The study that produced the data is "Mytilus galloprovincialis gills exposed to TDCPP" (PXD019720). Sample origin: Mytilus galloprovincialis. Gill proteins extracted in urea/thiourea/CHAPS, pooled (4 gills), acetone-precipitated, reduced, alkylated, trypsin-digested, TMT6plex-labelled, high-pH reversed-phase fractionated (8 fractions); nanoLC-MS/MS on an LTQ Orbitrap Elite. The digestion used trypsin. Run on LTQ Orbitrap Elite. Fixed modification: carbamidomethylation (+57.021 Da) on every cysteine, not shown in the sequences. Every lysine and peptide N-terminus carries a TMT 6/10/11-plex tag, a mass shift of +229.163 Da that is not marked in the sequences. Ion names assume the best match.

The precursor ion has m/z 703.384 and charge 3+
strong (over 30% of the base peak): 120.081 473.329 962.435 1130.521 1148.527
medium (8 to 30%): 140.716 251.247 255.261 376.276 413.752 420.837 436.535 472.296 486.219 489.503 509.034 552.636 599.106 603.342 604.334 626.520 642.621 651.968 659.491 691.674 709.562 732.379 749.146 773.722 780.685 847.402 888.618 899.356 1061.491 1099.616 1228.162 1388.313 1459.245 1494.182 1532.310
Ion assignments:
120.081	immonium F
376.276	y1+
472.296	b2+
473.329	y2+
603.342	b3+
732.379	b4+
847.402	b5+
962.435	b6+
1061.491	b7+
1130.521	b8-H2O+
1148.527	b8+
Match: IEMEDDVSFLLNPK - 99%
Monoisotopic mass: 2107.1277 Da; Share of listed intensity explained: 56%; Neutral mass: 2107.130 Da